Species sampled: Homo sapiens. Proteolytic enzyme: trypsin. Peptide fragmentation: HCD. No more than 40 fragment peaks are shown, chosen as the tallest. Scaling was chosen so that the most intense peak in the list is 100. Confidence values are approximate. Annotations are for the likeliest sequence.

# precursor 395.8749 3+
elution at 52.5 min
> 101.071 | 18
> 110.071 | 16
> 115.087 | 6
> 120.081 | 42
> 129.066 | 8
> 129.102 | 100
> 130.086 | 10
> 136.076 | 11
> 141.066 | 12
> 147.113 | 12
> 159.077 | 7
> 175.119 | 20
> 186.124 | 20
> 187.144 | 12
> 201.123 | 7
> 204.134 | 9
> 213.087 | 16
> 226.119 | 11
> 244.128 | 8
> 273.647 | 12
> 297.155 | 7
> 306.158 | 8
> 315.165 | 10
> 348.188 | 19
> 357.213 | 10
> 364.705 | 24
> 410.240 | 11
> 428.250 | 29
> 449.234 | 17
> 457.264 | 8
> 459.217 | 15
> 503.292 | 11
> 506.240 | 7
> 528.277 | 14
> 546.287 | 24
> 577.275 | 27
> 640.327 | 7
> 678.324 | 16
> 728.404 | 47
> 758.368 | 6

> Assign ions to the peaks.
y1 at 147.113, y2 at 204.134, y4 at 348.188, y5 at 449.234, y6 at 546.287, y6++ at 273.647, y8 at 758.368, b3 at 315.165, b4 at 428.250, b6 at 640.327, y1-H2O at 129.102, y1-NH3 at 130.086, y2-H2O at 186.124, y6-H2O at 528.277, b3-H2O at 297.155, b4-H2O at 410.240, a2 at 159.077, DKI internal at 357.213

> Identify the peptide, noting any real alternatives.
ADKIPDPTGSGK
Est. probability: 0.99

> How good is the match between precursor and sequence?
The calculated m/z comes out at 395.8752, for an error of -0.7 ppm.

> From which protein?
Dynein axonemal heavy chain 7 (DNAH7, Q8WXX0), residues 2719 to 2730.

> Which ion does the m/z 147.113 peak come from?
Peak at m/z 147.113, assigned y1: the last residue (K), charge 1+.

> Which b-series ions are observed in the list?
b3, b4 and b6.